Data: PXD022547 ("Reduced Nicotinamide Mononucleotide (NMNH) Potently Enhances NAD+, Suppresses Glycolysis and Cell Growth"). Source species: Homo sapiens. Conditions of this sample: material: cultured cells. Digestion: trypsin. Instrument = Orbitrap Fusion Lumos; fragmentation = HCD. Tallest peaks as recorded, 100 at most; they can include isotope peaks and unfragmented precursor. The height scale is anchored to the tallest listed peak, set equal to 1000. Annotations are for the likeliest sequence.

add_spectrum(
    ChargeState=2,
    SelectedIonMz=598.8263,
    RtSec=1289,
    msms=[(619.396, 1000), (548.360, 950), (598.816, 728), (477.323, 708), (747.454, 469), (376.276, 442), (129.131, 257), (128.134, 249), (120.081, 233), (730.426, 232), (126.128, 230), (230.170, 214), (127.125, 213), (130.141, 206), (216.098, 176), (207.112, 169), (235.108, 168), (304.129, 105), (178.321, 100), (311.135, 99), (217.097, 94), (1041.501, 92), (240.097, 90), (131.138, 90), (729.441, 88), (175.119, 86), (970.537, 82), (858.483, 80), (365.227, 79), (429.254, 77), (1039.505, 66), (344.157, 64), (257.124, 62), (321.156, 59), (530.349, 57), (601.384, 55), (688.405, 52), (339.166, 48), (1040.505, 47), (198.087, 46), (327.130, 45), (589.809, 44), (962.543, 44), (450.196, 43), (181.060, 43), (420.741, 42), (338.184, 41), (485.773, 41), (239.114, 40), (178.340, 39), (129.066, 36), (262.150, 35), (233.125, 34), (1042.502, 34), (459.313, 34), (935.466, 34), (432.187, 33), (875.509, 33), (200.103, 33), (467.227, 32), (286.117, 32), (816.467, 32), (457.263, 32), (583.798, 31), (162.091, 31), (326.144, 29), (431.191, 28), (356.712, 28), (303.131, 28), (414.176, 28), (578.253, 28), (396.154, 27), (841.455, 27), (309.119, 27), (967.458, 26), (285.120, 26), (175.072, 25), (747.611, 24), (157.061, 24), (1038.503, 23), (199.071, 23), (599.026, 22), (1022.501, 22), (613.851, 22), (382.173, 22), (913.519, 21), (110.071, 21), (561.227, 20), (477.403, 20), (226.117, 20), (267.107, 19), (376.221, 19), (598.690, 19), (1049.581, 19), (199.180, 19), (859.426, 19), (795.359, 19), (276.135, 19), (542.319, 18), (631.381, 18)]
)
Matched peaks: 376.28 (y1 +K[TMT6plex]), 477.32 (y2 +T), 548.36 (y3 +A), 619.40 (y4 +A), 747.45 (y5 +Q), 875.51 (y6 +Q), 962.54 (y7 +S), 1049.58 (y8 +S), 235.11 (b2 +FS), 450.20 (b4 +SQ), 578.25 (b5 +Q), 459.31 (y2-H2O), 530.35 (y3-H2O), 601.38 (y4-H2O), 729.44 (y5-H2O), 730.43 (y5-NH3), 365.23 (y5-H2O(2+)), 858.48 (y6-NH3), 429.25 (y6-H2O(2+)), 217.10 (b2-H2O), 304.13 (b3-H2O), 432.19 (b4-H2O), 561.23 (b5-NH3), 207.11 (a2), 157.06 (int(SS-H2O)), 175.07 (int(SS)), 198.09 (int(SQ-H2O)), 200.10 (int(QA)), 216.10 (int(SQ)), 257.12 (int(QQ)), 285.12 (int(SSQ-H2O)), 303.13 (int(SSQ)), 326.14 (int(SQQ-H2O)), 344.16 (int(SQQ)), 431.19 (int(SSQQ)), 120.08 (immonium F), 230.17 (whole tag), 126.13 (reporter ion), 127.13 (reporter ion), 128.13 (reporter ion), 129.13 (reporter ion), 130.14 (reporter ion), 131.14 (reporter ion)
Putative peptide: FSSQQAATK[TMT6plex]
Conf.: very strong, 99%
Chemical formula: C49[13C]4H86N13[15N]O17 | Mass error: -1.6 ppm | Share of listed intensity explained: 72% | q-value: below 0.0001 | Neutral mass: 1195.638 Da